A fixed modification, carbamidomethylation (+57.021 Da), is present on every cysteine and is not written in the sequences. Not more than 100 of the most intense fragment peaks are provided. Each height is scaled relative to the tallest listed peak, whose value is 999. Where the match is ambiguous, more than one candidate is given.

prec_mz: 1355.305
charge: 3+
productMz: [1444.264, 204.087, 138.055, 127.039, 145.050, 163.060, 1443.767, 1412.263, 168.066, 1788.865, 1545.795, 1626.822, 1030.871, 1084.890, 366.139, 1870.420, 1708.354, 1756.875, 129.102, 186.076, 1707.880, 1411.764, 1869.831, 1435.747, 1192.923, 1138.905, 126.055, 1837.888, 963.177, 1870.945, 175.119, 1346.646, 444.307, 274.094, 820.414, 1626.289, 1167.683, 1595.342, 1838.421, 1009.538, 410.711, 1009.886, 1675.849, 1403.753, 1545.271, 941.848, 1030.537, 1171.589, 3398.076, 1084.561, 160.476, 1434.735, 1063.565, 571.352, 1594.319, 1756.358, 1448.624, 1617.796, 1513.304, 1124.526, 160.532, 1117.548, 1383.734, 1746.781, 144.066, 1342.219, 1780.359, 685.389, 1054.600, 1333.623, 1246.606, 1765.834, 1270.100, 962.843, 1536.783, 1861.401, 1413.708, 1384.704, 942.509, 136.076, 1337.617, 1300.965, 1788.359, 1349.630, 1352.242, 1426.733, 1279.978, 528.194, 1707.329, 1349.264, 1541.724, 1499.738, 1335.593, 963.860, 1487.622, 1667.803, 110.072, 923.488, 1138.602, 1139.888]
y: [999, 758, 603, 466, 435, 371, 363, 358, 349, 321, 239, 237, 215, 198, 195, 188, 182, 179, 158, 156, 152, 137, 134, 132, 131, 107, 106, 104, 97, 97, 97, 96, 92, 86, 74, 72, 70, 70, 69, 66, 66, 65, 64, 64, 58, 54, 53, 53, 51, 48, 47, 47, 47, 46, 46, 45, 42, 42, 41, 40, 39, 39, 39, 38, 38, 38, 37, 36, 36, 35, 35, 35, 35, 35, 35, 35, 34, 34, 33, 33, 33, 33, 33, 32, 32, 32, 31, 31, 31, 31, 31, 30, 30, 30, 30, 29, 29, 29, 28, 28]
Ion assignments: 175.119 y1, 444.307 y3, 820.414 y6, 410.711 y6^2, 571.352 b5, 685.389 b6, 1054.600 b9, 1167.683 b10, 1117.548 y9-H2O, 1499.738 y13-NH3, 923.488 b8-H2O, 138.055 HexNAc fragment oxonium, 144.066 HexNAc fragment oxonium, 168.066 HexNAc-2H2O oxonium, 186.076 HexNAc-H2O oxonium, 204.087 HexNAc oxonium, 366.139 HexHexNAc oxonium, 528.194 Hex2HexNAc oxonium, 962.843 Y1^3, 1030.537 Y2^3, 1084.561 Y3^3, 1342.219 Y0^2, 1443.767 Y1^2, 1545.271 Y2^2, 1707.329 Y4^2, 1788.359 Y5^2, 963.177 Y1^3 iso1, 1030.871 Y2^3 iso1, 1084.890 Y3^3 iso1, 1444.264 Y1^2 iso1, 1788.865 Y5^2 iso1
Possible sequences:
1) KIESINQQLLPLGN[Glycan:HexNAc2Hex6]ISDNM[Oxidation]DRIR with an M+2 precursor (confidence 0.90)
Matched intensity: 46%; Backbone bonds with an ion: 7 of 22; Taxon: Homo sapiens; Measured neutral mass: 4062.893 Da (M+2 peak)

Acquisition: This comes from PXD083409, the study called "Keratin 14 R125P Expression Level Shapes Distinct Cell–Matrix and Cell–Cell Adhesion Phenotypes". Species: Homo sapiens. The sample: material: integrin adhesion complexes from keratinocytes; time: 72 h culture; extract: DTBP-crosslinked integrin adhesion complex isolation, in-gel trypsin digestion. Proteolysis: trypsin. Mass spectrometer: Q Exactive HF.